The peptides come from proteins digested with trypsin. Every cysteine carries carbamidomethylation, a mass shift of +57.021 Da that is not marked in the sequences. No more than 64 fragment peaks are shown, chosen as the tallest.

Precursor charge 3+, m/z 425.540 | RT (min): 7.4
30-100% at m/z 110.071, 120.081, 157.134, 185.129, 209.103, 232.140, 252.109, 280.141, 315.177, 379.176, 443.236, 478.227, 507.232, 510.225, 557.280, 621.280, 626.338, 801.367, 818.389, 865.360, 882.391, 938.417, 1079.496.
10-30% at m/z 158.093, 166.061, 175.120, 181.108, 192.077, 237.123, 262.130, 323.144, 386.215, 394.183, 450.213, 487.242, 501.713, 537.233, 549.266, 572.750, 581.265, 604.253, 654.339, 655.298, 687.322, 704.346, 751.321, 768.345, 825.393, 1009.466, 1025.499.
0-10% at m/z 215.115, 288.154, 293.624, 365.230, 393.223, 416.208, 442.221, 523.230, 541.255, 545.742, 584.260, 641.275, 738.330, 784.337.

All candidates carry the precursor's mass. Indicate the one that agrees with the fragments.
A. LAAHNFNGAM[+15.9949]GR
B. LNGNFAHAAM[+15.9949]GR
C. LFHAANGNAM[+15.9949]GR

A. Count of matched b and y ions: 15 for A, 6 for B and 8 for C.

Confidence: 99%
Assignments: 110.07: H immonium | 120.08: F immonium | 157.13: a_2 | 158.09: y_1-NH3 | 175.12: y_1 | 181.11: internal-AH-CO | 185.13: b_2 | 209.10: internal-AH | 215.12: y_2-NH3 | 232.14: y_2 | 252.11: internal-HN | 280.14: internal-AAH | 315.18: y_3-CH4SO | 323.14: internal-AHN | 365.23: a_4 | 379.18: y_3 | 386.22: y_4-CH4SO | 393.22: b_4 | 394.18: internal-AAHN | 443.24: y_5-CH4SO | 450.21: y_4 | 478.23: y_9-CH4SO^2 | 501.71: y_9-NH3^2 | 507.23: y_5 | 510.23: y_9^2 | 537.23: y_10-NH3^2 | 545.74: y_10^2 | 549.27: y_11-CH4SO^2 | 557.28: y_6-CH4SO | 572.75: y_11-NH3^2 | 581.27: y_11^2 | 604.25: y_6-NH3 | 621.28: y_6 | 626.34: a_6 | 654.34: b_6 | 704.35: y_7-CH4SO | 751.32: y_7-NH3 | 768.35: y_7 | 818.39: y_8-CH4SO | 825.39: b_8 | 865.36: y_8-NH3 | 882.39: y_8